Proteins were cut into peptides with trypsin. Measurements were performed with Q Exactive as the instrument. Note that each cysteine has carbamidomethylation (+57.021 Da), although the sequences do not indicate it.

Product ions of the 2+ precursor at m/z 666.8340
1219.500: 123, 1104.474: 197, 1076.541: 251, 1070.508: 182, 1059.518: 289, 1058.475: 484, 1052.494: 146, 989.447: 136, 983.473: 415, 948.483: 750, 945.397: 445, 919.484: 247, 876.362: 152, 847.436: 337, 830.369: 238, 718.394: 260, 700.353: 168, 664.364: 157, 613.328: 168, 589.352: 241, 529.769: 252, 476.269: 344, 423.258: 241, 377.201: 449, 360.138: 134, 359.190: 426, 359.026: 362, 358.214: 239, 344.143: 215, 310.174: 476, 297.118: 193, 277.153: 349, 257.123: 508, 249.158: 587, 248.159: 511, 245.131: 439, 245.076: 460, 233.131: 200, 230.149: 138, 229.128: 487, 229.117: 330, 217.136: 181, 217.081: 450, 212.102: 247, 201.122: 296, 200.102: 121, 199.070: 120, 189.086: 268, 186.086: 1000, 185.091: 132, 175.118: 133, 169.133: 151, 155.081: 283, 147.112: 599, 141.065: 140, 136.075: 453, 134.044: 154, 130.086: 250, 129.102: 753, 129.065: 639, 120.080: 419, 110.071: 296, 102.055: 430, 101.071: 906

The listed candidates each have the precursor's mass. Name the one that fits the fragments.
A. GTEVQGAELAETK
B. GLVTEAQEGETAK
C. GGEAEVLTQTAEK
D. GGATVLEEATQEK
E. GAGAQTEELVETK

Chosen: E (GAGAQTEELVETK).

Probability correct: 99%
Peaks accounted for: a2 (101.071) | imm. E (102.055) | b2 (129.065) | y1-H2O (129.102) | y1-NH3 (130.086) | y1 (147.112) | b3 (186.086) | int(AGA) (200.102) | a4 (229.128) | y2-H2O (230.149) | y2 (248.159) | b4 (257.123) | y3-H2O (359.190) | int(TEE) (360.138) | y3 (377.201) | y4 (476.269) | y9-H2O²⁺ (529.769) | y5 (589.352) | y6 (718.394) | y7 (847.436) | y8 (948.483) | y9-NH3 (1059.518) | y9 (1076.541)
Another precursor seems to contribute: IDDIRSPGESED (2+, m/z 666.80): y1 (134.044) | b2 (229.117) | b3 (344.143) | b5 (613.328) | b6 (700.353) | y8 (876.362) | b9 (983.473) | y9 (989.447) | b10 (1070.508) | y10 (1104.474) | y11 (1219.500)